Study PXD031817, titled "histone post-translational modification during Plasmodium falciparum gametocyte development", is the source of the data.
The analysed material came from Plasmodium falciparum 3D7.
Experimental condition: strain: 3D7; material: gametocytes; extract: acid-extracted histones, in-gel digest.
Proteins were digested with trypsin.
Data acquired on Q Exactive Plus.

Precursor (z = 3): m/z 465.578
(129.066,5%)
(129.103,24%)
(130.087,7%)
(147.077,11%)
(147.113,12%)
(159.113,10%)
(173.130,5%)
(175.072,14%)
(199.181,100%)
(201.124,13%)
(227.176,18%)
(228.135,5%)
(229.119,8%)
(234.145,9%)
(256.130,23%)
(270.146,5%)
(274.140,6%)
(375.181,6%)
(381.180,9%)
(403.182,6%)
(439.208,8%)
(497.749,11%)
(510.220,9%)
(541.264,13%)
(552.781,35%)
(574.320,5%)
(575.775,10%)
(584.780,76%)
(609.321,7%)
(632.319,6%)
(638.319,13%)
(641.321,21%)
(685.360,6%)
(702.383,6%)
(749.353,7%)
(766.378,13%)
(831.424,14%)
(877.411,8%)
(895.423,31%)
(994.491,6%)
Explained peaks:
| m/z | ion |
|---|---|
| 129.103 | y1-H2O |
| 130.087 | y1-NH3 |
| 147.077 | SS-CO internal |
| 147.113 | y1 |
| 173.130 | IS-CO internal |
| 175.072 | SS internal |
| 199.181 | a2 |
| 201.124 | IS internal |
| 227.176 | b2 |
| 229.119 | VE internal |
| 234.145 | y2 |
| 256.130 | SSV-H2O internal |
| 274.140 | SSV internal |
| 375.181 | y6-NH3 2+ |
| 381.180 | y3 |
| 403.182 | SSVE internal |
| 439.208 | y7-H2O 2+ |
| 497.749 | y8 2+ |
| 510.220 | y4 |
| 541.264 | y9 2+ |
| 552.781 | y10-CH4SO 2+ |
| 574.320 | y5-CH4SO |
| 575.775 | y10-H2O 2+ |
| 584.780 | y10 2+ |
| 609.321 | y11-CH4SO 2+ |
| 632.319 | y11-H2O 2+ |
| 638.319 | y5 |
| 641.321 | y11 2+ |
| 702.383 | y6-CH4SO |
| 749.353 | y6-NH3 |
| 766.378 | y6 |
| 831.424 | y7-CH4SO |
| 877.411 | y7-H2O |
| 895.423 | y7 |
| 994.491 | y8 |
Call: IISSVEQKEM(+15.99)SK (0.99)
Modified residues: oxidation on M10 | Formula: C58H103N15O22S | Monoisotopic mass: 1393.7123 Da | Species: Plasmodium falciparum | Neutral mass: 1393.712 Da